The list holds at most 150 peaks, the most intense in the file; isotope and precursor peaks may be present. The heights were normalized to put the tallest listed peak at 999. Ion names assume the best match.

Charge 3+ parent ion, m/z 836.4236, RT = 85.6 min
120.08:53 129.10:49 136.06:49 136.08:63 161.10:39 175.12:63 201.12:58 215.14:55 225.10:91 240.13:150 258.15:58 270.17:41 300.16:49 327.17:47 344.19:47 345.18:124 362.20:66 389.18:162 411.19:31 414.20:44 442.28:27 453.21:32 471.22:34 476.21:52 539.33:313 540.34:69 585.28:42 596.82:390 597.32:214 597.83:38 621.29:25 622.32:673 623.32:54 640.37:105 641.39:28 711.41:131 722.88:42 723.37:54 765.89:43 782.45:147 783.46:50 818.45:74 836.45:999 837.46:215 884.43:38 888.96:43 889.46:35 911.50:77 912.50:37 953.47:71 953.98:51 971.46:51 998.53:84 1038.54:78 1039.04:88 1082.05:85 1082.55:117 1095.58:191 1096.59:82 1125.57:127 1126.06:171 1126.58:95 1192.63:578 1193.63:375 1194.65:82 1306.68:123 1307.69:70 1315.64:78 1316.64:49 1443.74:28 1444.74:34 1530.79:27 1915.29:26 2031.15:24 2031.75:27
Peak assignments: 175.12 (y1 +R), 442.28 (y4 +PVA), 539.33 (y5 +P), 270.17 (y5^2), 640.37 (y6 +T), 711.41 (y7 +A), 782.45 (y8 +A), 911.50 (y9 +E), 998.53 (y10 +S), 1095.58 (y11 +P), 1192.63 (y12 +P), 596.82 (y12^2), 1306.68 (y13 +N), 1443.74 (y14 +H), 765.89 (y15^2 +S), 888.96 (y17^2 +FV), 953.47 (y18^2 +E), 1038.54 (y20^2 +GL), 1082.05 (y21^2 +S), 1125.57 (y22^2 +S), 258.15 (b3 +GSI), 345.18 (b4 +S), 1315.64 (b13), 240.13 (b3-H2O), 327.17 (b4-H2O), 414.20 (b5-H2O), 471.22 (b6-H2O), 201.12 (int. SI), 225.10 (int. SH), 300.16 (int. GLE), 411.19 (int. PPSE), 120.08 (imm(F)), 540.34 (y5 isotope), 597.32 (y12^2 isotope), 597.83 (y12^2 2nd isotope), 783.46 (y8 isotope), 889.46 (y17^2 isotope), 912.50 (y9 isotope), 953.98 (y18^2 isotope), 1039.04 (y20^2 isotope), 1082.55 (y21^2 isotope), 1096.59 (y11 isotope), 1126.06 (y22^2 isotope), 1193.63 (y12 isotope), 1307.69 (y13 isotope), 1316.64 (b13 isotope), 1444.74 (y14 isotope)
Ranking:
1. GSISSGLEFVSHNPPSEAATPPVAR, 0.99
Molecular formula: C109H171N31O37 | Mass error: +1.5 ppm | Cleavages seen: 18 of 24 | Protein: Ataxin-2 (ATXN2, Q99700) | Neutral mass: 2506.249 Da | Residues the ladder does not order: G1-I3, G6-L7, F9-V10, P22-A24

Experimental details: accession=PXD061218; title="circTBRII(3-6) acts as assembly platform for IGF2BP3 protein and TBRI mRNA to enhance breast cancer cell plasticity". Biological source: Homo sapiens. Experimental condition: strain: MDA-MB-231; material: cell lysate; extract: RNA pull-down with biotinylated antisense probe, on-bead tryptic digest. The digesting enzyme was trypsin. Fragment spectra were generated by HCD and measured on Orbitrap Exploris 480.